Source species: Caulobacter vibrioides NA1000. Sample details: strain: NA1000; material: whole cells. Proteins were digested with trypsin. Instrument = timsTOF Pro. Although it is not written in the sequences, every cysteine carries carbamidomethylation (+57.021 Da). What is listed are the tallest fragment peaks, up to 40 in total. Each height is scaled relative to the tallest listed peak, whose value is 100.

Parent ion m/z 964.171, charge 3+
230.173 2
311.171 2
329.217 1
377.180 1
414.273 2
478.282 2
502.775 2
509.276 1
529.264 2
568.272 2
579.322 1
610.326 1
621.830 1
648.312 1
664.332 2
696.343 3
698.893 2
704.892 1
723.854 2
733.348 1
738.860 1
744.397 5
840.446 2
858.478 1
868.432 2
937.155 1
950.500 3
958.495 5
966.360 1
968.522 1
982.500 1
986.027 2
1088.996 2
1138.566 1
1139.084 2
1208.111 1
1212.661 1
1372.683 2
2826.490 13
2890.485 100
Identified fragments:
664.332 y6
868.432 y17++
1138.566 y22++
329.217 b3
744.397 b7
1212.661 b12
1372.683 b27++
414.273 y4-CH4SO
723.854 y14-H2O++
840.446 b8-NH3
704.892 b14-H2O++
958.495 parent-NH3+++
2890.485 parent
What it could be:
1. KVTTNAEIAQVGTISANGDKEVGEM(+15.99)IAK (prob. 90%)
Mods: oxidation on M25 | Formula: C121H208N34O45S | Backbone bonds with an ion: 7 of 27 | Protein: Chaperonin GroEL (groEL, B8H163) | Protein positions: 137-164 | Taxon: Caulobacter vibrioides